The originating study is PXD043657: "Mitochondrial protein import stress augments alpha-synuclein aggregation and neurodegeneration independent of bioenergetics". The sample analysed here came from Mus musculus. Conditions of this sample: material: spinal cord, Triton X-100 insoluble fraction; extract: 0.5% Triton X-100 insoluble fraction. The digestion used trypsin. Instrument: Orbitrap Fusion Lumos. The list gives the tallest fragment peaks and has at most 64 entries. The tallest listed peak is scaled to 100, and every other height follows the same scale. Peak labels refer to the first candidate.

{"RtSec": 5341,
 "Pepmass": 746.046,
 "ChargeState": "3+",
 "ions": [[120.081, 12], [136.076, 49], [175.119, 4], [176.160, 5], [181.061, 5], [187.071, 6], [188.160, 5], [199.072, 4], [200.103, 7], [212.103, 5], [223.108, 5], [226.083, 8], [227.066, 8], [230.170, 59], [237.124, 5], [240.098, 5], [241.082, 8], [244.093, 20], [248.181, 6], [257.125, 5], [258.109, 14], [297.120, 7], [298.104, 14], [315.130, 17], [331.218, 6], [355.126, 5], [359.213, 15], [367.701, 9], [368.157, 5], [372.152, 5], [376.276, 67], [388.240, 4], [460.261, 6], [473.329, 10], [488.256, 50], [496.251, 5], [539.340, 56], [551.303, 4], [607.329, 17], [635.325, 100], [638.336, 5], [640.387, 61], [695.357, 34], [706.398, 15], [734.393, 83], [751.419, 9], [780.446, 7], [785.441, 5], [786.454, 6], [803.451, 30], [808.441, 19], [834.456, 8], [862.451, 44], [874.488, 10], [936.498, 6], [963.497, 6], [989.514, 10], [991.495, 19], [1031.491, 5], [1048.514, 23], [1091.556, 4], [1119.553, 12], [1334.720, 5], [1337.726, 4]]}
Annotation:
b3	635.33
b4	734.39
y1	376.28
y3	640.39
cleaved tag	230.17
y2	539.34
b2	488.26
imm. Y	136.08
b5	862.45
y4	803.45
b7	1048.51
int. QD	244.09
b6	991.50
a3	607.33
int. QEG	315.13
a4	706.40
b1	359.21
int. QE	258.11
imm. F	120.08
b8	1119.55
y5	874.49
y6	989.51
a5	834.46
int. QEG-H2O	297.12
int. AQ	200.10
a2	460.26
a6	963.50
a1	331.22
int. EG	187.07
int. QE-H2O	240.10
int. GAQ	257.13
b7-NH3	1031.49
y4-H2O	785.44
int. GAQD	372.15
a8	1091.56
Top hit: (+229.16)-EEFVQEGAQDAYTYK(+229.16), probability 99%
Calculated mass: 2235.1101 Da
Matched intensity: 80%
Cleavages seen: 14 of 14
Protein: Vesicular glutamate transporter 2 (Slc17a6, Q8BLE7)
Precursor neutral mass: 2235.116 Da
Residues whose order the peaks leave open: none